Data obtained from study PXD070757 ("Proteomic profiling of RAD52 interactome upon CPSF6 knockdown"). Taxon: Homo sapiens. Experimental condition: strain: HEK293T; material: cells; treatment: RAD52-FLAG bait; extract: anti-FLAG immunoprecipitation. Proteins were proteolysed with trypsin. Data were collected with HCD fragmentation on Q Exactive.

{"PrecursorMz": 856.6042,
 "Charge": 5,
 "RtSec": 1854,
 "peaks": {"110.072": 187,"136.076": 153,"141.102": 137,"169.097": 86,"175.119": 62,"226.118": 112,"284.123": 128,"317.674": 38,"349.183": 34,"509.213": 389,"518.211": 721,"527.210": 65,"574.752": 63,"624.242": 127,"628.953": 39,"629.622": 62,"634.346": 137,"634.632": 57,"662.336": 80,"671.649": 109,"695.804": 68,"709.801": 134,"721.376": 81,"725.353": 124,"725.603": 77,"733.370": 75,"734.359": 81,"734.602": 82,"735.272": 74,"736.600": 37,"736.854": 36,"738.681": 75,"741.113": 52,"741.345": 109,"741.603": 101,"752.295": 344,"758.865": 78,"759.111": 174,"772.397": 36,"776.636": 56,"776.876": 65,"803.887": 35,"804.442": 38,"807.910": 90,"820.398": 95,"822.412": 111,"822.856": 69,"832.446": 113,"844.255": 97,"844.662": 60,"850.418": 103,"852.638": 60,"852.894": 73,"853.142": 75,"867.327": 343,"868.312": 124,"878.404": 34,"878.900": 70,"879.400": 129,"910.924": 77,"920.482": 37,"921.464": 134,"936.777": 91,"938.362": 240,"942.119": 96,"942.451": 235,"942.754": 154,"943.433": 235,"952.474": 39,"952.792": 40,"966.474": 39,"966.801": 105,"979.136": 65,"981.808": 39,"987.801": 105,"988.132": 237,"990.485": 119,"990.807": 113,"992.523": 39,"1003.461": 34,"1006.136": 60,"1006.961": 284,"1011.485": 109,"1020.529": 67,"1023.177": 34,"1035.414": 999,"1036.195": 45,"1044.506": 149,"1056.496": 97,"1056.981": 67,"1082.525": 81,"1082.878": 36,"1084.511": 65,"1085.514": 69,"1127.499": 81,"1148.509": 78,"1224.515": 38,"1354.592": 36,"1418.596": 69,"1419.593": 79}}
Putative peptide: YN(deam)SC(cam)RPNM(ox)ALGHPQLQQVTSPSRPSHAVIPADQDC(cam)SSR
How sure: leaning, 70%
Alternatives: YNSC(cam)RPN(deam)M(ox)ALGHPQLQQVTSPSRPSHAVIPADQDC(cam)SSR (doubtful, 25%)
Precursor neutral mass: 4277.985 Da
Annotated peaks (first sequence): 175.119 [y1] | 349.183 [y3] | 509.213 [y4] | 624.242 [y5] | 752.295 [y6] | 867.327 [y7] | 938.362 [y8] | 1035.414 [y9] | 518.211 [y9++] | 1148.509 [y10] | 574.752 [y10++] | 990.485 [y18++] | 1084.511 [y20++] | 1224.515 [b10] | 1418.596 [b12] | 709.801 [b12++] | 878.900 [b15++] | 628.953 [b16+++] | 1006.961 [b17++] | 671.649 [b17+++] | 1056.496 [b18++] | 942.119 [b25+++] | 987.801 [b26+++] | 1011.485 [b27+++] | 1044.506 [b28+++] | 735.272 [y6-NH3] | 1354.592 [b12-CH4SO] | 141.102 [int. PA-CO] | 169.097 [int. PA] | 226.118 [int. PQ] | 284.123 [int. PAD] | 527.210 [int. PADQD] | 662.336 [int. PSRPSH] | 110.072 [imm(H)] | 136.076 [imm(Y)] | 879.400 [b15++ 13C] | 942.451 [b25+++ 13C] | 988.132 [b26+++ 13C] | 1419.593 [b12 13C]